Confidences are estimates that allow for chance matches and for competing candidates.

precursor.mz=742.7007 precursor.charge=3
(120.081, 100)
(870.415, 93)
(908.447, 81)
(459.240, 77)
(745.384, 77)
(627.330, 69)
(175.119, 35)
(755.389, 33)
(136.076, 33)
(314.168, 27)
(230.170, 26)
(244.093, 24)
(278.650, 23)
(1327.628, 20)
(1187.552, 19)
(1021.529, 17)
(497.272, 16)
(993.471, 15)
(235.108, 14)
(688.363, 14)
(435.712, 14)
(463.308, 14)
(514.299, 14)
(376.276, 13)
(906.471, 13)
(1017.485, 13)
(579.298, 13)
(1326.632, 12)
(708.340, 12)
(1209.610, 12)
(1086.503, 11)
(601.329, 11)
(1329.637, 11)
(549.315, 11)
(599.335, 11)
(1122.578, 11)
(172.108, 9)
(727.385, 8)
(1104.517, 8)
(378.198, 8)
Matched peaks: immonium F 120.081, immonium Y 136.076, y1 175.119, cleaved tag 230.170, FS internal 235.108, QD internal 244.093, b2 459.240, y4-NH3 497.272, y4 514.299, a4 599.335, y5 601.329, b4 627.330, y6 688.363, y7 745.384, b5 755.389, b6 870.415, y8 908.447, b7 1017.485, y9 1021.529, b8-H2O 1086.503, b8 1104.517, y10 1122.578, b9-H2O 1187.552, y11 1209.610
Leading candidate: [TMT6plex]-DNPAQDFSTLYGSSPLER - 0.99
PTMs: a TMT 6/10/11-plex tag on the N-terminus; Elemental formula: C94[13C]4H149N24[15N]O34; Precursor mass error: -0.0 ppm; Organism: Homo sapiens; Measured neutral mass: 2225.080 Da; Residues whose order the peaks leave open: D1-N2, P3-A4, P15-E17

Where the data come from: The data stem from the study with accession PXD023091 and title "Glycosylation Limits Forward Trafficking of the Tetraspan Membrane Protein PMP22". Taxonomy: Homo sapiens. The study asks how N-glycosylation and ER quality control factors limit plasma membrane trafficking of PMP22 and its Charcot-Marie-Tooth disease variants. Myc-tagged wild type, glycosylation-deficient N41Q and unstable L16P PMP22 were expressed in HEK293 cells and co-immunoprecipitated with anti-myc beads; interacting proteins were quantified by TMT 6-plex against mock (untagged) controls. The sample: strain: HEK293; material: cell lysate; treatment: anti-myc co-immunoprecipitation (PMP22 bait); extract: anti-myc immunoprecipitate; method: TMT 6-plex, MudPIT LC-MS/MS. Digestion: trypsin. Which fragmentation method? HCD.